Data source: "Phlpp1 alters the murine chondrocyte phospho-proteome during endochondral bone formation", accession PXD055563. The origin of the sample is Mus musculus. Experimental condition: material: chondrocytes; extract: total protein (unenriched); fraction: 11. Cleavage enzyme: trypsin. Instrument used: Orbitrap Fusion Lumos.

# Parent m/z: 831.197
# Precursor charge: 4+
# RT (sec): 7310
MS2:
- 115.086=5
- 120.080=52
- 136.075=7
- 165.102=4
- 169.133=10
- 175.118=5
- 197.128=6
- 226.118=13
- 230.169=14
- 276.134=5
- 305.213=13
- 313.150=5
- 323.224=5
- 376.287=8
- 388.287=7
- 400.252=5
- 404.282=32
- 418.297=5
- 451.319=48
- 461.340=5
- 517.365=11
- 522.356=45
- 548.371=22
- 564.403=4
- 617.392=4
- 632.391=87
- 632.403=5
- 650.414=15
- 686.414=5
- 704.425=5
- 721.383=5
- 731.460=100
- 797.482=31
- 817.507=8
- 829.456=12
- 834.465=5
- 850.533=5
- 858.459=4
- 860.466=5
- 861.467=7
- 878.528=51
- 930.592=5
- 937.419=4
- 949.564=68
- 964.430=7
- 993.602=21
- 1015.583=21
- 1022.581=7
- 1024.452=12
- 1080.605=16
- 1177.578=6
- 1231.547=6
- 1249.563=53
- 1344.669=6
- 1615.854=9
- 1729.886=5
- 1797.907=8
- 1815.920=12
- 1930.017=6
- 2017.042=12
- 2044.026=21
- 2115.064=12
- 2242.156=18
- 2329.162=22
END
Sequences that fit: {"(+304.21)-VIDVFAMPQSGTGVSVEAVDPVFQAK(+304.21) with a sodium ion in place of a proton (+21.982 Da) (unlocalised)": 0.90}
Source protein: 26S proteasome non-ATPase regulatory subunit 14 (Psmd14, O35593)
Residues: 69-94
Taxon: Mus musculus
Interpreted peaks: 451.319 y1 +K(+304.21), 522.356 y2 +A, 650.414 y3 +Q, 797.482 y4 +F, 993.602 y6 +PV, 1615.854 y12, 1930.017 y16, 2017.042 y17 +S, 2242.156 y19 +PQ, 404.282 b1 +(+304.21)-V, 517.365 b2 +I, 632.391 b3 +D, 731.460 b4 +V, 878.528 b5 +F, 949.564 b6 +A, 1080.605 b7 +M, 2044.026 b17, 2115.064 b18 +A, 2329.162 b20 +VD, 632.403 y3-H2O, 376.287 a1, 850.533 a5, 169.133 internal-PV-CO, 197.128 internal-PV, 226.118 internal-PQ, 276.134 internal-FQ, 313.150 internal-PQS, 120.080 immonium F, 305.213 whole tag